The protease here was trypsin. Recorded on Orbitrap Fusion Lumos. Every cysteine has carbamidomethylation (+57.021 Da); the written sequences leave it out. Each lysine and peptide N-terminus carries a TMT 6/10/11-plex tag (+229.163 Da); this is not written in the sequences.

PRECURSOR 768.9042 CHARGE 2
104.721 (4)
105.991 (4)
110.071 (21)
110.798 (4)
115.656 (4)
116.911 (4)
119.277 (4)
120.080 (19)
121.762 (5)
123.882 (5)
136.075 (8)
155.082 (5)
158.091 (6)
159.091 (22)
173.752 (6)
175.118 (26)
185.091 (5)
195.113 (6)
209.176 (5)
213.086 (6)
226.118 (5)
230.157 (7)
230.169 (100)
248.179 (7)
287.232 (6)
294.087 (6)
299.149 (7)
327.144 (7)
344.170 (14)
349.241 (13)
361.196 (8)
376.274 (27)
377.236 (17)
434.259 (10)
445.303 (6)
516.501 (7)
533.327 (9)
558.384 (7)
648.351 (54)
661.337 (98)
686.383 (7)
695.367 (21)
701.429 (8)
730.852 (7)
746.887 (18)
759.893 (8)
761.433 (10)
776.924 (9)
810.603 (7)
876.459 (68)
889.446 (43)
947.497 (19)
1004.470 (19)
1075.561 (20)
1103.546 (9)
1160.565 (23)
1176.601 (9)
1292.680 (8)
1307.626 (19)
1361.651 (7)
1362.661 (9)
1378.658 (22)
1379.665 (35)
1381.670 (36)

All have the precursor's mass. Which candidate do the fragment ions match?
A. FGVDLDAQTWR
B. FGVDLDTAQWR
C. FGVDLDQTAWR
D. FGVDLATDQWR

FGVDLDAQTWR, candidate A.

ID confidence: secure
Fragment annotation:
120.08	immonium F
158.09	y1-NH3
159.09	immonium W
175.12	y1
230.17	cleaved tag
344.17	y2-NH3
349.24	a1
361.20	y2
377.24	b1
434.26	b2
533.33	b3
648.35	b4
661.34	y5
759.89	precursor-H2O²⁺
761.43	b5
876.46	b6
889.45	y7
947.50	b7
1004.47	y8
1075.56	b8
1103.55	y9
1160.57	y10
1176.60	b9